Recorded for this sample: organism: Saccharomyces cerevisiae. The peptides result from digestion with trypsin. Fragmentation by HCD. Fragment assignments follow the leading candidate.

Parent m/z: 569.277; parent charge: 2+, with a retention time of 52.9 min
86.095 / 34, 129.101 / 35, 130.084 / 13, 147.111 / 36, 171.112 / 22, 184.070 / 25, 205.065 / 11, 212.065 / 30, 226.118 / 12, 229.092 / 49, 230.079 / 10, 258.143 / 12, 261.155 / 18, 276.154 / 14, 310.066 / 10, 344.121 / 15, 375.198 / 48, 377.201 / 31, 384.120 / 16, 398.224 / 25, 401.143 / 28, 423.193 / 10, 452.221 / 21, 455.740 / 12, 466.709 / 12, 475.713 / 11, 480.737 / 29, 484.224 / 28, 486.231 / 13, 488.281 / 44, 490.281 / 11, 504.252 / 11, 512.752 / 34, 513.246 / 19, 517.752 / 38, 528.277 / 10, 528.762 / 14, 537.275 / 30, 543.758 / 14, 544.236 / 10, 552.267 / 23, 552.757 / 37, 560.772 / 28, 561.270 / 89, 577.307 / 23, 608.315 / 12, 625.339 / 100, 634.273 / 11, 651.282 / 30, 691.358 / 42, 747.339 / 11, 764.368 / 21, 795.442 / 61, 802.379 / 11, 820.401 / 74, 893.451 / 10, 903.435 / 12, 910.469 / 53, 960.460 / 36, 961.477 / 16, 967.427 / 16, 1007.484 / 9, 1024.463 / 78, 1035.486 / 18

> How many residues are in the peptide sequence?
The peptide is 10 residues long.

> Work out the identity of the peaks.
ion	m/z
y1	147.111
y2	276.154
y3	377.201
y4	490.281
y6	691.358
y7	820.401
y8	967.427
y8^2+	484.224
y9	1024.463
b2	171.112
y1-H2O	129.101
y1-NH3	130.084
y2-H2O	258.143
y7-H2O	802.379
y8-CH4SO	903.435
y8-CH4SO^2+	452.221
y8-NH3^2+	475.713
y9-CH4SO	960.460
parent-CH4SO^2+	537.275
parent-NH3^2+	560.772
L/I immonium	86.095

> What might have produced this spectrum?
LGM(ox)ENSLTEK [99%]

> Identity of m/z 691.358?
The annotation at m/z 691.358 is y6, which stands for the last 6 residues (NSLTEK), charge 1+.

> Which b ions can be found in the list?
b2.

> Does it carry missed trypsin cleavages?
No missed sites.